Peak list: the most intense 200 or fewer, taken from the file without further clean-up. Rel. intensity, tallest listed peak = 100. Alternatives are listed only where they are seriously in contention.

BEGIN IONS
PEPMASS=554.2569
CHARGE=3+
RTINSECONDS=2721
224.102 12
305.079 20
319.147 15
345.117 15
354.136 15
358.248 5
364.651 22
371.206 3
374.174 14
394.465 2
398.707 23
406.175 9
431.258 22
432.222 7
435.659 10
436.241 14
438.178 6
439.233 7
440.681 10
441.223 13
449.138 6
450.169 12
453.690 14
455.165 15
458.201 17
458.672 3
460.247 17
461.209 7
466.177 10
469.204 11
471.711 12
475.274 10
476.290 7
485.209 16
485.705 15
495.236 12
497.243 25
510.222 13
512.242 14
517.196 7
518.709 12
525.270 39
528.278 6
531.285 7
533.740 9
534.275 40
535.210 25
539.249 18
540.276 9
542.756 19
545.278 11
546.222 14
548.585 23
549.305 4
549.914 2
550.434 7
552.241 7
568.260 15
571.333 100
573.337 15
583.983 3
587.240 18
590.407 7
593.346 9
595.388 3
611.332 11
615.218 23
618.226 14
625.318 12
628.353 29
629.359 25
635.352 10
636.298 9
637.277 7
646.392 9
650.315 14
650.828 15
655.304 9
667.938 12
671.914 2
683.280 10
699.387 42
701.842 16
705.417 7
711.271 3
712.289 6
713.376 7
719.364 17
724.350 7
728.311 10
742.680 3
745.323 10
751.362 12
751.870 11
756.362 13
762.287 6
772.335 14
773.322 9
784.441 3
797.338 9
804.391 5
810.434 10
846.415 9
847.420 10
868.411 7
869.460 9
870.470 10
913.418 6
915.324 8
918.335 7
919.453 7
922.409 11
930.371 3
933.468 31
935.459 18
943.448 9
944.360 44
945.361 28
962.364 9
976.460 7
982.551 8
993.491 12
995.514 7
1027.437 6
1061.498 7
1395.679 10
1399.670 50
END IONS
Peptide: C(cam)TTDHISM(ox)AGPWLR - 0.99
Modifications: carbamidomethylation on C1 and oxidation on M8; Chemical formula: C70H109N21O22S2; Monoisotopic mass: 1659.7497 Da; Backbone bonds with an ion: 7 of 13; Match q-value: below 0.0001; Order taken from the database: C1-T2, T3-H5, P11-R14
Assigned peaks:
345.117,b3-H2O
354.136,TDH internal
364.651,b6 2+
517.196,b9 2+
548.585,precursor-NH3 3+
571.333,y4
611.332,y5-NH3
615.218,b5
628.353,y5
629.359,y5 iso1
699.387,y6
728.311,b6
797.338,b7-H2O
846.415,y7
847.420,y7 iso1
869.460,y8-CH4SO
933.468,y8
944.360,b8-H2O
945.361,b8-H2O iso1
962.364,b8
1399.670,y12

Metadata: The sample was obtained from Flavobacterium johnsoniae. Experimental condition: medium: CYE medium. Proteins were cut into peptides with trypsin. The spectra were recorded on timsTOF Pro.